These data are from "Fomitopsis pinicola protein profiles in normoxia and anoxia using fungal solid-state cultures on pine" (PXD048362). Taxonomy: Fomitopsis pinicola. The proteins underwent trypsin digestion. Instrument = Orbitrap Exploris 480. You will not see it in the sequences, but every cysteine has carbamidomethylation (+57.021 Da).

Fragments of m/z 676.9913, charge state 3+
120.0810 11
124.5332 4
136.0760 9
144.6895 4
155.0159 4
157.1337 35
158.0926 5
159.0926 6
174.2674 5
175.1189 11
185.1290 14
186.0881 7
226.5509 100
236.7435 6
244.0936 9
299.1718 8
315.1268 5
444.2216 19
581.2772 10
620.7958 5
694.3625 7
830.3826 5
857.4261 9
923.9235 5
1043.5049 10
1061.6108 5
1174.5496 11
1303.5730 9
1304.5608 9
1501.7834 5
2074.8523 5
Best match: ALNADQLEMWYLHGPDR
Reliability: 0.99
Molecular formula: C90H133N25O27S | Calculated monoisotopic mass: 2027.9523 Da | Precursor error: -0.1 ppm | Explained intensity: 49% | Bond coverage: 10 of 16 | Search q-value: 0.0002 | Precursor neutral mass: 2027.952 Da | Stretches of unproven order: A1-L2, D5-E8, G14-D16
Fragment assignments: immonium Y (136.0760), a2 (157.1337), y1-NH3 (158.0926), immonium W (159.0926), y1 (175.1189), b2 (185.1290), internal NA (186.0881), internal DQ (244.0936), b3 (299.1718), y4 (444.2216), y5 (581.2772), y6 (694.3625), y13^2 (830.3826), y7 (857.4261), y8 (1043.5049), y9 (1174.5496)